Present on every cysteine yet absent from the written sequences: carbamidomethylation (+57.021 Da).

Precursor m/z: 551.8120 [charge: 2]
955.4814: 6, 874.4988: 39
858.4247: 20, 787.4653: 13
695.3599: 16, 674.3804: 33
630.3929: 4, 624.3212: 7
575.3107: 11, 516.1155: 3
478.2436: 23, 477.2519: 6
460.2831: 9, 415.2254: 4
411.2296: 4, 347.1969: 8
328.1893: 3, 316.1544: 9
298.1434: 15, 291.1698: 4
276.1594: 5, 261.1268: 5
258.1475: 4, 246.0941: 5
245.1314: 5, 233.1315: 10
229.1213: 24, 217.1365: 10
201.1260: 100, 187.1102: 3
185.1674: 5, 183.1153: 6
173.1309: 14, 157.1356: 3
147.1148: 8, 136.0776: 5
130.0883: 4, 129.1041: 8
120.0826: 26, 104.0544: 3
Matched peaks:
  147.1148 y1 +K
  276.1594 y2 +E
  347.1969 y3 +A
  460.2831 y4 +L
  575.3107 y5 +D
  674.3804 y6 +V
  787.4653 y7 +I
  874.4988 y8 +S
  229.1213 b2 +DL
  316.1544 b3 +S
  129.1041 y1-H2O
  130.0883 y1-NH3
  258.1475 y2-H2O
  298.1434 b3-H2O
  411.2296 b4-H2O
  201.1260 a2
  328.1893 internal IVD
  415.2254 internal SIVD
Best match: DLSIVDLAEK
Match confidence: very strong
Mods: none | Intensity explained: 62% | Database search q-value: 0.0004 | Taxon: Carnobacterium maltaromaticum | Order taken from the database: D1-L2
Further peaks fit a co-eluting peptide: FPYAFWGSK [z=2] - b2 245.1314, y3 291.1698, y4 477.2519, y5 624.3212, y6 695.3599, y7 858.4247, y8 955.4814

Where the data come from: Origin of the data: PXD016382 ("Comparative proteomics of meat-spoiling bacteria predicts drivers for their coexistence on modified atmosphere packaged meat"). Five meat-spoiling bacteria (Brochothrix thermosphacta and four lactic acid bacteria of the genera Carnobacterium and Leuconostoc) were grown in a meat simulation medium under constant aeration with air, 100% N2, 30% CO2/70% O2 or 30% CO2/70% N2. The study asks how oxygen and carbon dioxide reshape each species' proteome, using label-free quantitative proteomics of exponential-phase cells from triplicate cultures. The sample: material: bacterial cells; medium: meat simulation medium; time: exponential growth phase. Cleaved with trypsin. Peptides were fragmented with HCD and the spectra were recorded on Q Exactive HF-X.